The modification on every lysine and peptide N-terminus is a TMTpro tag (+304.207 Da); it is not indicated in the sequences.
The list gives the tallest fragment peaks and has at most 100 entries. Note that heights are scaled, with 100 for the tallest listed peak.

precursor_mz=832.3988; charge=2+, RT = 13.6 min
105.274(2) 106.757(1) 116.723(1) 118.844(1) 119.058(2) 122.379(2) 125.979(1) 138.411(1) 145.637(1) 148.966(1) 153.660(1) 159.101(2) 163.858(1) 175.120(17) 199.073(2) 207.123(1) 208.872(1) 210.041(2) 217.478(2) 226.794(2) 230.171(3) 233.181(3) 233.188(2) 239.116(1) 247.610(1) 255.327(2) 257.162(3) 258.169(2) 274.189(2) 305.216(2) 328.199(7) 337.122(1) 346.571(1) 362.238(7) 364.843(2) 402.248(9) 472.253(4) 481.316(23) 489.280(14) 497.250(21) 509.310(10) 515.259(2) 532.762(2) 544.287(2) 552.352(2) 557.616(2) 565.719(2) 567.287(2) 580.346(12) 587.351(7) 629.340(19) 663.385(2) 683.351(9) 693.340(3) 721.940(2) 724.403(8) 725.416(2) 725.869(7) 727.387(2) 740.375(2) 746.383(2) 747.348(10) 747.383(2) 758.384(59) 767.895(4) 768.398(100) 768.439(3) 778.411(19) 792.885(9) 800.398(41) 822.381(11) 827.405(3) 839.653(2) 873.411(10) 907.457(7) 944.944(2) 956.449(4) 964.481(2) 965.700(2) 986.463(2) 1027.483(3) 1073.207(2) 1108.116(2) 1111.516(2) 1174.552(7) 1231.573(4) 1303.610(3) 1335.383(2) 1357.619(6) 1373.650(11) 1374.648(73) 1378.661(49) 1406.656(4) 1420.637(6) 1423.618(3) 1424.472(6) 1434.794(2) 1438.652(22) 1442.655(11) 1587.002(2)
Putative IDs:
  GFAM(ox)DEGM(ox)SQVR	confident, 99%
Modifications: oxidation on M4 and oxidation on M8 | Chemical formula: C62[13C]7H111N17[15N]2O24S2 | Calculated mass: 1662.7666 Da | Error: +9.9 ppm | Explained intensity: 37% | Cleavages seen: 10 of 11 | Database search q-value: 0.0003 | Observed mass: 1662.783 Da
Marked peaks: 175.120 is y1, 257.162 is y2-NH3, 274.189 is y2, 305.216 is cleaved tag, 362.238 is b1, 402.248 is y3, 472.253 is y4-NH3, 481.316 is a2, 489.280 is y4, 509.310 is b2, 552.352 is a3, 580.346 is b3, 629.340 is y6-CH4SO, 663.385 is b4-CH4SO, 693.340 is y6, 727.387 is b4, 758.384 is y7-CH4SO, 778.411 is b5-CH4SO, 800.398 is precursor-CH4SO++, 822.381 is y7, 873.411 is y8-CH4SO, 907.457 is b6-CH4SO, 964.481 is b7-CH4SO, 1111.516 is b8-CH4SO

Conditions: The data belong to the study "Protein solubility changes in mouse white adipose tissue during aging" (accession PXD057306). The sample comes from Mus musculus. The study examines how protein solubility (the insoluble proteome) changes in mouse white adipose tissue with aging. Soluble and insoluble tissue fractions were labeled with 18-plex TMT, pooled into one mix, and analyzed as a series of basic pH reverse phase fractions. Recorded for this sample: run type: fraction series; material: white adipose tissue; fraction: basic pH reverse phase fraction 19. Peptides were produced with trypsin as the protease. Tandem mass spectra were obtained on Q Exactive HF by means of HCD fragmentation.